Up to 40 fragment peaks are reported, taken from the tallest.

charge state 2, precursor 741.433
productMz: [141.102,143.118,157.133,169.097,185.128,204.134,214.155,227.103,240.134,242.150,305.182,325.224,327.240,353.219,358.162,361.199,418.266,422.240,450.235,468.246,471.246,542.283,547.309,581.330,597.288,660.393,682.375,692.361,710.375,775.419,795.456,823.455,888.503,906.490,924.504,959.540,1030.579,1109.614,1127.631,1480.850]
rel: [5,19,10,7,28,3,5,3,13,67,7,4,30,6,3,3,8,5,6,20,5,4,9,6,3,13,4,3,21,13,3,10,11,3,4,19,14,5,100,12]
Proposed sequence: LAGIPAALDLELTGK, 99%
Modified residues: none
Molecular formula: C67H116N16O21
Theoretical neutral mass: 1480.8501 Da
Bond coverage: 12 of 14
Precursor neutral mass: 1480.851 Da
Residues whose order the peaks leave open: L1-A2, G14-K15
Peaks accounted for: 141.102 int(PA-CO) | 157.133 a2 | 169.097 int(PA) | 185.128 b2 | 204.134 y2 | 214.155 a3 | 240.134 int(PAA) | 242.150 b3 | 305.182 y3 | 353.219 int(IPAA) | 358.162 int(DLE) | 418.266 y4 | 468.246 int(PAALD) | 471.246 int(LDLE) | 547.309 y5 | 581.330 int(PAALDL) | 660.393 y6 | 775.419 y7 | 888.503 y8 | 959.540 y9 | 1030.579 y10 | 1109.614 y11-H2O | 1127.631 y11

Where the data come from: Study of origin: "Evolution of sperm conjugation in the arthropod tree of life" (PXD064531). Conditions of this sample: organism: Cuerna striata; material: spermatostyles (pooled from several males); extract: SDS-PAGE gel slice, in-gel tryptic digest; fraction: gel slice 2. Digestion: trypsin. Run on Orbitrap Fusion Lumos.